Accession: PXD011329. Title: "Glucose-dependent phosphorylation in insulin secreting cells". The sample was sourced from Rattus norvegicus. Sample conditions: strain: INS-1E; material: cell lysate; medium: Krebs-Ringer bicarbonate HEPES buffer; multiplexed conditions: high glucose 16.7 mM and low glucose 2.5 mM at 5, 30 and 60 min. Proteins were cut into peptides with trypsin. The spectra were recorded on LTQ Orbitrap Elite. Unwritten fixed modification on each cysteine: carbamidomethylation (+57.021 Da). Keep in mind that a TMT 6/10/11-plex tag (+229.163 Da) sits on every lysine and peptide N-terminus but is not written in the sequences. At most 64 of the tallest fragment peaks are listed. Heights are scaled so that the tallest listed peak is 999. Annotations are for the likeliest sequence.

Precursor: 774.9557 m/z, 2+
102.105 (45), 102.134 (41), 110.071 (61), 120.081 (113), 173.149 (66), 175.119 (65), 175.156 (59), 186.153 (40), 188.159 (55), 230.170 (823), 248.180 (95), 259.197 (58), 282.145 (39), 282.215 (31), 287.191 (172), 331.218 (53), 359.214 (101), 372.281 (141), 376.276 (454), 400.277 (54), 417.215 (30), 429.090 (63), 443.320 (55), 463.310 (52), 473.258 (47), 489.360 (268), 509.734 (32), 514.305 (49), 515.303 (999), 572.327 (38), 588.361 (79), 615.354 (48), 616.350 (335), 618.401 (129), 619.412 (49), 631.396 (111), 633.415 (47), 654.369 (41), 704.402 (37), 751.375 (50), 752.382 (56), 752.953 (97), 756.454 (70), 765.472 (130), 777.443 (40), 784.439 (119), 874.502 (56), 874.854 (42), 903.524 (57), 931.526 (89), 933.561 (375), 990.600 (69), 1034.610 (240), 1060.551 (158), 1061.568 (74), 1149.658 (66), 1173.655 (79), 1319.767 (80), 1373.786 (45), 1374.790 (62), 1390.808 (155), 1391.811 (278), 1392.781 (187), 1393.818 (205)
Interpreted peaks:
120.081: immonium F
230.170: cleaved tag
259.197: a1
287.191: b1
372.281: a2
376.276: y1
400.277: b2
417.215: int TPAF
489.360: y2
515.303: b3
616.350: b4
618.401: y3
765.472: y4
784.439: b6
933.561: y6
1034.610: y7
1060.551: b8
Proposed sequence: GLDTPAFELK, probability 99%
PTMs: only the fixed ones
Molecular formula: C66[13C]8H119N13[15N]2O20
Monoisotopic mass: 1547.8965 Da
Precursor error: +0.2 ppm
Matched intensity: 58%
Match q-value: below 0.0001
Observed mass: 1547.897 Da
Order not fixed by the main ion series: P5-A6